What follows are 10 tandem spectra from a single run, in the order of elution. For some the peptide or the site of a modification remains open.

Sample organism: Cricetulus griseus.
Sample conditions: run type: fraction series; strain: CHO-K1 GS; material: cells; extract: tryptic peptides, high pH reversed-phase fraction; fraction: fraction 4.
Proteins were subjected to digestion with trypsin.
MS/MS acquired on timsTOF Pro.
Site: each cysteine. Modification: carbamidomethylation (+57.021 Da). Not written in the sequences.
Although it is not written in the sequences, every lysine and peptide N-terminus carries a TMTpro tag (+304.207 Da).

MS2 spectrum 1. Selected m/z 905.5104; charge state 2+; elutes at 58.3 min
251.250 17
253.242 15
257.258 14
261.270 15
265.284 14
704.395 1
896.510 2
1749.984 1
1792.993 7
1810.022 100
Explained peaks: 704.395 = b4; 896.510 = precursor-H2O++; 1810.022 = precursor
Possible identities:
* LGNDFHTNKR, 60%
Observed mass: 1809.006 Da

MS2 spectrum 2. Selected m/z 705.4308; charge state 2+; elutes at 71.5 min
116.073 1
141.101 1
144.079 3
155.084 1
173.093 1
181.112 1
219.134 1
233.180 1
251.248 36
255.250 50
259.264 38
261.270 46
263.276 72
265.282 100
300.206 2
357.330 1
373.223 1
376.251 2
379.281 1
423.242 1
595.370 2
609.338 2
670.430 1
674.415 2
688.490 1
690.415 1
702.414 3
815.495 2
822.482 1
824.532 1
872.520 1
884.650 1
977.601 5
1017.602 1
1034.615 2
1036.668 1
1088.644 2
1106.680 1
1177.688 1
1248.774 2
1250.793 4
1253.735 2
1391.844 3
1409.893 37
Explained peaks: 595.370 = y3; 977.601 = y7; 1034.615 = y8; 376.251 = b1; 702.414 = b5; 815.495 = b6; 872.520 = b7; 1017.602 = y8-NH3; 674.415 = a5
Possible identities:
* AGPTALGSK, 90%
Precursor mass error: -4.6 ppm
Observed mass: 1408.847 Da

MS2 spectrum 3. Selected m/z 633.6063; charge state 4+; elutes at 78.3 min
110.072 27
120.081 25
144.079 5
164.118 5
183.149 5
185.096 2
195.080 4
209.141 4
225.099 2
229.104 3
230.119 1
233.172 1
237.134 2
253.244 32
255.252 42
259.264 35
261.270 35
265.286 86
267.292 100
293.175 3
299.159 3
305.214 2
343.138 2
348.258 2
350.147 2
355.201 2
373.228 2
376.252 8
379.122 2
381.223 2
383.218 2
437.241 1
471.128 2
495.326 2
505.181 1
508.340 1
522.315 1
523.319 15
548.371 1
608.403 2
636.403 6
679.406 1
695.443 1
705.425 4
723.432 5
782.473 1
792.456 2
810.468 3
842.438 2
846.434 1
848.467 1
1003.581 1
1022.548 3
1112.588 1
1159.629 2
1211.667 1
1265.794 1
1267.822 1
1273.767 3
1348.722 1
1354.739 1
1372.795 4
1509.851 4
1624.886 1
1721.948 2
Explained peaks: 508.340 = y2; 679.406 = y4; 1003.581 = y7; 1372.795 = y10; 1509.851 = y11; 1624.886 = y12; 1721.948 = y13; 376.252 = b1; 523.319 = b2; 636.403 = b3; 723.432 = b4; 810.468 = b5; 1022.548 = b7; 705.425 = b4-H2O; 792.456 = b5-H2O; 348.258 = a1; 495.326 = a2; 608.403 = a3; 695.443 = a4; 782.473 = a5; 343.138 = int. NGNG; 350.147 = int. PDH; 110.072 = H immonium; 120.081 = F immonium; 305.214 = cleaved tag
Possible identities:
* AFLSSPDHVNRPINGNGK, 99%
Precursor mass error: +2.3 ppm
Observed mass: 2530.396 Da

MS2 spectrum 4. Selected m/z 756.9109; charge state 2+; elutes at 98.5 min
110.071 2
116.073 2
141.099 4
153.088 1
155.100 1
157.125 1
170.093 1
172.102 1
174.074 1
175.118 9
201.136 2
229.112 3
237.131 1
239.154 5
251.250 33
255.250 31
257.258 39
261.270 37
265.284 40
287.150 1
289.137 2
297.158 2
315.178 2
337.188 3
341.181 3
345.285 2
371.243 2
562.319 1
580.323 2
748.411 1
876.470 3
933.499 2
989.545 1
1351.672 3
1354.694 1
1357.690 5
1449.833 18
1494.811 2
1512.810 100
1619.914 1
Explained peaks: 175.118 = y1; 933.499 = y8; 580.323 = b3; 748.411 = b5; 876.470 = b6; 989.545 = b7; 1512.810 = precursor
Possible identities:
* SSTPAQLAFMR, 90%
Precursor mass error: -1.2 ppm
Observed mass: 1511.807 Da

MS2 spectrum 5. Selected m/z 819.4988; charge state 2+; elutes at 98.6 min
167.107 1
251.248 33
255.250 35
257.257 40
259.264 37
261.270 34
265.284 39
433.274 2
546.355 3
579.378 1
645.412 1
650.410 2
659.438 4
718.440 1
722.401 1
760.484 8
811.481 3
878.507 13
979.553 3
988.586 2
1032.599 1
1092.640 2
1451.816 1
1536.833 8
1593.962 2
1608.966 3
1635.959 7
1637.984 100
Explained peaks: 579.378 = y2; 650.410 = y3; 878.507 = y5; 979.553 = y6; 1092.640 = y7; 433.274 = b1; 546.355 = b2; 659.438 = b3; 760.484 = b4; 988.586 = b6; 1637.984 = precursor
Possible identities:
* QILTPMAQK, 90%
Precursor mass error: -0.1 ppm
Observed mass: 1636.983 Da

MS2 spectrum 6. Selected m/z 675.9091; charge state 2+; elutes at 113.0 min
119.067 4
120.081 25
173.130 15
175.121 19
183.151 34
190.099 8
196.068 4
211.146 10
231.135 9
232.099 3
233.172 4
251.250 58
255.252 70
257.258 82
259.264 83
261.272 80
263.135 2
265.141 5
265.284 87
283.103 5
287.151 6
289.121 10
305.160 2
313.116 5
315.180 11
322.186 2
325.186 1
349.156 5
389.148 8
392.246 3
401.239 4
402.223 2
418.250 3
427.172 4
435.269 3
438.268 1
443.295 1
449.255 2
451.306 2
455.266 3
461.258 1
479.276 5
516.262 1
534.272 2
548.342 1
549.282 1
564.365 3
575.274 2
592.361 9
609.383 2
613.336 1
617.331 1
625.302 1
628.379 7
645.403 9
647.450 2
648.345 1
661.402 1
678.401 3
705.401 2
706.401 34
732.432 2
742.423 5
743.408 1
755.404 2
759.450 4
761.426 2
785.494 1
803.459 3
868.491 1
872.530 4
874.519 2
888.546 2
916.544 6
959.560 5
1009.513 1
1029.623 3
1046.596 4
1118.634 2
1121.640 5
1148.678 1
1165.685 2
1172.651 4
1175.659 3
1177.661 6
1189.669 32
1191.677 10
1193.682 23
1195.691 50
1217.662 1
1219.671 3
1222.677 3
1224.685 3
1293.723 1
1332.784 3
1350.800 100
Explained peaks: 175.121 = y1; 322.186 = y2; 435.269 = y3; 645.403 = y5; 759.450 = y6; 872.530 = y7; 959.560 = y8; 392.246 = b1; 479.276 = b2; 592.361 = b3; 706.401 = b4; 803.459 = b5; 916.544 = b6; 1029.623 = b7; 305.160 = y2-NH3; 418.250 = y3-NH3; 628.379 = y5-NH3; 742.423 = y6-NH3; 564.365 = a3; 888.546 = a6; 1350.800 = precursor; 120.081 = F immonium
Possible identities:
* SSLNPILFR, 90%
Precursor mass error: +3.3 ppm
Observed mass: 1349.804 Da

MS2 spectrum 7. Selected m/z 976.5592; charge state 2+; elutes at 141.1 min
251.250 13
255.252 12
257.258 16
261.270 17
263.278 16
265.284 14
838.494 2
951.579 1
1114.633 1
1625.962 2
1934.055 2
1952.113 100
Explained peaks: 1114.633 = y8; 838.494 = b5; 951.579 = b6; 1952.113 = precursor
Possible identities:
* YSALVLGMAYGAK, 60%
Observed mass: 1951.104 Da

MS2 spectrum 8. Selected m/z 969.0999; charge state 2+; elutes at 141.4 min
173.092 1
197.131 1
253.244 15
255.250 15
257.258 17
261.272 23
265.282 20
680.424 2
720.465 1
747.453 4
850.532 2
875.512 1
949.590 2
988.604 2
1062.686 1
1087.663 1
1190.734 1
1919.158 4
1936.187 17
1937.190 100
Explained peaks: 680.424 = y3; 850.532 = y5; 949.590 = y6; 1062.686 = y7; 1190.734 = y8; 747.453 = b4; 875.512 = b5; 988.604 = b6; 1087.663 = b7; 1937.190 = precursor
Possible identities:
* SELIQLVAVTQK, 90%
Precursor mass error: -0.1 ppm
Observed mass: 1936.185 Da

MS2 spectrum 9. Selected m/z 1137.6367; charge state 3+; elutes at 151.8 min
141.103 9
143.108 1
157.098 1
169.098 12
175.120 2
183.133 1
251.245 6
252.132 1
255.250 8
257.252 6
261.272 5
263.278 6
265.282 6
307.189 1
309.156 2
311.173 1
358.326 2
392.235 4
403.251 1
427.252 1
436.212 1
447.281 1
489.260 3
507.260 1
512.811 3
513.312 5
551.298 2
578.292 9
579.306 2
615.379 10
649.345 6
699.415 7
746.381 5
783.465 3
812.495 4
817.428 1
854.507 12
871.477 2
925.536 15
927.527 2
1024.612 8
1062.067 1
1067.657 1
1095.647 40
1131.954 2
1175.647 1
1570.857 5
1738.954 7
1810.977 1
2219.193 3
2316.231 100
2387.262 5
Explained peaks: 175.120 = y1; 699.415 = y6; 812.495 = y7; 927.527 = y8; 1175.647 = y10; 1570.857 = y15; 1738.954 = y17; 2219.193 = y23; 2316.231 = y24; 2387.262 = y25; 447.281 = b2; 615.379 = b4; 783.465 = b6; 854.507 = b7; 925.536 = b8; 1024.612 = b9; 1095.647 = b10; 1067.657 = a10; 1131.954 = precursor-NH3+++; 141.103 = int. AP-CO; 157.098 = int. GV; 169.098 = int. AP; 252.132 = int. PPG; 311.173 = int. APAA; 507.260 = int. PPGPSA
Possible identities:
* AAPAPAAAVAPPGPSAAPAPAAGVFTDIPISNIR, 90%
Precursor mass error: +5.9 ppm
Observed mass: 3409.888 Da

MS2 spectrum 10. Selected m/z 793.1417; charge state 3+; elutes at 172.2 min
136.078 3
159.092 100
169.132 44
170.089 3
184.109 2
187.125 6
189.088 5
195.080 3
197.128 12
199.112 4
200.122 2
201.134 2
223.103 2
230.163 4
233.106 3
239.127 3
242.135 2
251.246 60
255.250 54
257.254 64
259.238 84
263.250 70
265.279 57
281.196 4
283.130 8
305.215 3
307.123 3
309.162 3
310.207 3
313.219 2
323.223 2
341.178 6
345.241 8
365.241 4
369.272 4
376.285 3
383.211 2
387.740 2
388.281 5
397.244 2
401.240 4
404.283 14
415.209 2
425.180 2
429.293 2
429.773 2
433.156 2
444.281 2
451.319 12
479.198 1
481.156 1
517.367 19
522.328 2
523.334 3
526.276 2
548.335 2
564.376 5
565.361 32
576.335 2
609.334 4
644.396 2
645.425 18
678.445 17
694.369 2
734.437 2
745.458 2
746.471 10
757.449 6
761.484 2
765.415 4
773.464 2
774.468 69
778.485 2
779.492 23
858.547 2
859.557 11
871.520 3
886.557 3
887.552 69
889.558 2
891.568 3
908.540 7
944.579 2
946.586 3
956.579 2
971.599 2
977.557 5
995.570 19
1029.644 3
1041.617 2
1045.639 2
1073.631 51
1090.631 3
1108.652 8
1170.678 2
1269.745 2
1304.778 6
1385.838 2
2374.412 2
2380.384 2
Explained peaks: 451.319 = y1; 565.361 = y2; 678.445 = y3; 779.492 = y4; 908.540 = y5; 995.570 = y6; 1108.652 = y7; 1304.778 = y9; 404.283 = b1; 517.367 = b2; 645.425 = b3; 774.468 = b4; 887.552 = b5; 1073.631 = b6; 1170.678 = b7; 1269.745 = b8; 548.335 = y2-NH3; 761.484 = y4-H2O; 977.557 = y6-H2O; 757.449 = b4-NH3; 376.285 = a1; 746.471 = a4; 859.557 = a5; 1045.639 = a6; 169.132 = int. PV-CO; 197.128 = int. PV; 397.244 = int. PVLS; 159.092 = W immonium; 305.215 = cleaved tag
Possible identities:
* VIQEIWPVLSETLNK, 99%
Precursor mass error: +5.0 ppm
Observed mass: 2376.403 Da